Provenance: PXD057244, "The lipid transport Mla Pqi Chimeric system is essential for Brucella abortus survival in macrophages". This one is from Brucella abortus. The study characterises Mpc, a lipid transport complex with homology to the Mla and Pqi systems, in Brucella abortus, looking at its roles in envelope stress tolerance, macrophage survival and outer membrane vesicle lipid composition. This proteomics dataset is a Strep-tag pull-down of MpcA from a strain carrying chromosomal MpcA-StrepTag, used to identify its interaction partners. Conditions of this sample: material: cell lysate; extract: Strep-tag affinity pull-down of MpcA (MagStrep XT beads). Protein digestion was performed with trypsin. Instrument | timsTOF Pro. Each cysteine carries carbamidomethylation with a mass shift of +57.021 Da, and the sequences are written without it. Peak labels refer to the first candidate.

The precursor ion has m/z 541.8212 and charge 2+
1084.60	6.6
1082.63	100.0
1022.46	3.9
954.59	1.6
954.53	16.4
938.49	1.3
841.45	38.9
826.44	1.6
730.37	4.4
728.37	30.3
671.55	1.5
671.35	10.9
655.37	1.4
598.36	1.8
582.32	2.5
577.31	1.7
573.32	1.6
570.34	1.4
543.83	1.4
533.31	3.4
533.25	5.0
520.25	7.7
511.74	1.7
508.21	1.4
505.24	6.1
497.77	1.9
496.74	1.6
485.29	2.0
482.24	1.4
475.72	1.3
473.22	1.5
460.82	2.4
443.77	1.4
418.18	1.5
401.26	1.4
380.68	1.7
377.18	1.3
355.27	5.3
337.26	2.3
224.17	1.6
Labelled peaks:
- 224.17: b2-H2O
- 337.26: b3-H2O
- 355.27: b3
- 485.29: y5
- 533.31: precursor-NH3 2+
- 598.36: b6
- 655.37: b7
- 671.35: y7
- 728.37: y8
- 841.45: y9
- 954.53: y10
- 1082.63: precursor
Likeliest peptide: KLLGEGGPVGR
Chance of being right: 99%
Mods: none | Monoisotopic mass: 1081.6244 Da | Error: +3.2 ppm | Share of listed intensity explained: 76% | Backbone bonds with an ion: 6 of 10 | Species: Brucella abortus | Measured neutral mass: 1081.628 Da